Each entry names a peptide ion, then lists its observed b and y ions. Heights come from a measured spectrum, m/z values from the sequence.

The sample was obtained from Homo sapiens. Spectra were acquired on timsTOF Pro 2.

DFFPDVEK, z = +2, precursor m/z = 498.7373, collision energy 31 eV
263.103 17 b2
276.155 16 y2
375.224 35 y3
490.251 13 y4
587.304 100 y5
734.372 44 y6
881.440 9 y7

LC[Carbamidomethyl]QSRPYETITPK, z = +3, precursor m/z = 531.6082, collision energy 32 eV
244.166 79 y2
274.122 63 b2
345.213 62 y3
402.181 41 b3
458.297 78 y4
489.213 58 b4
552.806 58 y9²⁺
559.345 37 y5
568.264 40 b9²⁺
596.322 66 y10²⁺
645.314 94 b5
660.351 83 y11²⁺
688.388 11 y6
723.856 51 b12²⁺
740.367 100 y12²⁺
905.430 94 b7
948.504 25 y8
1034.472 54 b8
1135.520 67 b9
1191.637 40 y10
1248.604 42 b10

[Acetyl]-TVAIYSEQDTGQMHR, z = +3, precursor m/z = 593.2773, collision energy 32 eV
312.178 6 y2
365.177 45 y6²⁺
443.218 84 y3
486.719 36 y8²⁺
551.241 60 y9²⁺
571.277 26 y4
594.757 100 y10²⁺
628.298 39 y5
676.288 22 y11²⁺
729.346 46 y6
844.373 54 y7
934.452 25 b8
972.432 35 y8

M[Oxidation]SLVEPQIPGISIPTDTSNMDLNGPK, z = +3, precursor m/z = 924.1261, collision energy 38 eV
301.187 63 y3
528.314 50 y5
576.270 50 b5
643.341 40 y6
695.319 100 y13²⁺
751.861 80 y14²⁺
801.381 40 b7
880.430 40 y17²⁺
888.424 41 y8
914.465 45 b8
928.957 90 y18²⁺
975.456 79 y9
1162.576 49 y22²⁺
1191.531 40 y11
1268.656 29 b12
1389.631 42 y13
1502.716 27 y14
1589.748 40 y15

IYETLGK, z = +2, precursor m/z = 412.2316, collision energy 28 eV
277.155 35 b2
406.197 26 b3
418.266 100 y4
507.245 36 b4
547.309 65 y5
677.350 43 b6
710.372 31 y6

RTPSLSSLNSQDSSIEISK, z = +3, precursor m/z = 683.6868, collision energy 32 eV
347.229 99 y3
442.241 89 b4
522.278 100 b10²⁺
676.388 70 y6
763.420 49 y7
842.473 29 b8
878.447 43 y8
896.452 80 y17²⁺
1043.548 43 b10
1207.580 45 y11

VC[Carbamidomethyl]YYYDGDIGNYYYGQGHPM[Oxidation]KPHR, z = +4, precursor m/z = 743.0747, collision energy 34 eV
260.106 63 b2
409.231 68 y3
423.170 60 b3
662.322 100 y11²⁺
743.854 71 y12²⁺
749.296 71 b5
825.386 78 y13²⁺
882.407 73 y14²⁺
910.918 66 y15²⁺
1036.372 55 b8

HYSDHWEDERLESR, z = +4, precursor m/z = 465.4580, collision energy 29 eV
262.151 17 y2
301.130 19 b2
388.162 14 b3
391.194 17 y3
395.214 100 y6²⁺
452.728 18 y7²⁺
503.188 40 b4
504.278 16 y4
517.249 27 y8²⁺
535.702 13 b8²⁺
600.223 18 b9²⁺
610.289 23 y9²⁺
640.247 13 b5
826.327 12 b6

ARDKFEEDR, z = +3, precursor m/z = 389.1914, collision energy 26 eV
228.146 42 b2
290.146 54 y2
343.172 44 b3
374.193 20 b6²⁺
419.188 100 y3
471.267 46 b4
548.231 80 y4
618.336 32 b5
695.299 68 y5
876.421 20 b7

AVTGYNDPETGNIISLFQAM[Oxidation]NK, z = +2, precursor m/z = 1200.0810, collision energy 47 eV
606.288 100 b6
607.287 70 y5
721.315 44 b7
754.355 68 y6
954.471 56 y8
1294.682 54 y11
1445.691 57 b14

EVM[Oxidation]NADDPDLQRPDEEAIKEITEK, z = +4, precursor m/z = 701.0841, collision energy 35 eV
229.118 23 b2
276.155 23 y2
376.154 22 b3
377.203 24 y3
490.197 34 b4
490.287 29 y4
530.798 40 y9²⁺
561.234 38 b5
619.330 26 y5
676.261 25 b6
701.359 25 y12²⁺
747.425 100 y6
779.410 60 y13²⁺
791.288 32 b7
843.439 28 y14²⁺
860.509 29 y7
888.340 9 b8
899.981 29 y15²⁺
931.546 39 y8
957.494 34 y16²⁺
1006.021 30 y17²⁺
1060.589 2 y9
1063.534 34 y18²⁺
1121.048 54 y19²⁺
1156.521 40 b20²⁺
1156.566 23 y20²⁺
1336.640 31 y23²⁺